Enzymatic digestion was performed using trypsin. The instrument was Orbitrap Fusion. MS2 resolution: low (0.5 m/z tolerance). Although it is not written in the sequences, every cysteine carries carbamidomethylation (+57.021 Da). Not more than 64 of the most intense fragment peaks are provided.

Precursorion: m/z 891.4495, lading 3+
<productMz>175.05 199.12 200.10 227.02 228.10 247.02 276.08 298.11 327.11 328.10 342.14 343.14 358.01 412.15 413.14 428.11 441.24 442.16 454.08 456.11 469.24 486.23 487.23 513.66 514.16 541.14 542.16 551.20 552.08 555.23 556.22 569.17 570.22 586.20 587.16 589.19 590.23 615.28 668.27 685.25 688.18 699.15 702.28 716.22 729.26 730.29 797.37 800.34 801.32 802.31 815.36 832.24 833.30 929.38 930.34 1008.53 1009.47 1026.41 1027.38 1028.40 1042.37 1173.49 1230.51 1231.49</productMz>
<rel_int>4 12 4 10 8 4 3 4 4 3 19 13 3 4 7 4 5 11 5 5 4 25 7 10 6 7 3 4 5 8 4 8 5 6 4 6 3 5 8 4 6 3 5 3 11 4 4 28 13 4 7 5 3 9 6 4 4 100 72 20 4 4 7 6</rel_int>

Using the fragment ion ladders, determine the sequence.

With a charge of 3+, the precursor at m/z 891.4495 amounts to 2671.327 Da as a neutral molecule.

y fragments, read from the C-terminus, starting with one water and one proton (19.018):
y1 175.05: +156.03 = R
y2 276.08: +101.03 = T
y4 486.23: +210.15 = a gap, perhaps L/I + P
y5 615.28: +129.05 = E
y6 729.26: +113.98 = N
y7 800.34: +71.08 = A
y8 929.38: +129.04 = E
y9 1026.41: +97.03 = P
y10 1173.49: +147.08 = F
y11 1230.51: +57.02 = G
Last y ion to whole peptide (MH+): 1441.82 = a gap, left open

b series read N-terminus first; origin at a proton (1.007):
b2 227.02: +226.01 = a gap, perhaps E + P, or L/I + L/I
b3 342.14: +115.12 = D
b4 441.24: +99.10 = V
b5 569.17: +127.93 = K/Q
b6 668.27: +99.10 = V
b7 815.36: +147.09 = F

Joining the ladders at b 815.36 and y 1230.51: 627.47 = a gap, left open

Combined: {226.01}DV(K/Q)VF{627.47}GFPEANE{210.15}TR. These steps give only the mass of each gap.

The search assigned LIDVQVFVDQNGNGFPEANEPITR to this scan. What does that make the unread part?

The gap of 226.01 is LI, calculated 226.168.
The gap of 627.47 is VDQNGN, calculated 627.261.
The gap of 210.15 is PI, calculated 210.137.
Total: 2671.324 Da calculated, 2671.327 Da from the precursor.

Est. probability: 0.99
Fragment annotation: y9+ 1026.41 | y9+ isotope 1027.38 | y7+ 800.34 | y4+ 486.23 | b3+ 342.14 | y7+ isotope 801.32 | a2+ 199.12 | y6+ 729.26 | b2+ 227.02 | y9++ 513.66 | y8+ 929.38 | b6+ 668.27 | b5+ 569.17 | y11+ 1230.51 | y4+ isotope 487.23 | a4+ 413.14 | b7+ 815.36 | y11+ isotope 1231.49 | y8+ isotope 930.34 | b4+ 441.24 | y5+ 615.28 | b7-H2O+ 797.37 | y1+ 175.05 | y10+ 1173.49 | y6+ isotope 730.29 | b5-H2O+ 551.20 | y2+ 276.08